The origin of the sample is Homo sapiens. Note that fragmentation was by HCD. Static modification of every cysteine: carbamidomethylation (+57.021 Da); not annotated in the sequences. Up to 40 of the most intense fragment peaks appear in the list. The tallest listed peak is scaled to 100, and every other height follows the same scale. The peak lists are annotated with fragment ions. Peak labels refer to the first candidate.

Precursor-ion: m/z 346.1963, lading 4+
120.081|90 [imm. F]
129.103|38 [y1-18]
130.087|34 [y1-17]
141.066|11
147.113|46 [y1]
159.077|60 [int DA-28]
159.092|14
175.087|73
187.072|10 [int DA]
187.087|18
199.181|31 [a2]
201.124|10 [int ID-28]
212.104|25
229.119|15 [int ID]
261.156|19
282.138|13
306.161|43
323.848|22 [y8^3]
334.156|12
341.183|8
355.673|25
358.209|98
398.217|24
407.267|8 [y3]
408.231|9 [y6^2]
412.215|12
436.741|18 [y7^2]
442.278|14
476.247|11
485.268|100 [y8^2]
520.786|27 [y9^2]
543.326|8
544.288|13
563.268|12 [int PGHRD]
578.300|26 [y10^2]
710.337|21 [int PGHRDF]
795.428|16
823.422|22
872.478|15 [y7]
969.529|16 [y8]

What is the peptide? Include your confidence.
IIDAPGHRDFIK, probability 99%

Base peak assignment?
The ion y8^2 accounts for m/z 485.268: the last 8 residues (PGHRDFIK), charge 2+.

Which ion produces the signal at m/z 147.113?
m/z: 147.113 | Ion: y1 | Description: the last residue (K), charge 1+

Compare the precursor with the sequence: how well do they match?
Calculated m/z: 346.1951; error: +3.4 ppm.

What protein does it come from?
Elongation factor 1-alpha 1 (EEF1A1, P68104), residues 89 to 100; the same sequence is also encoded elsewhere (other genes: 2).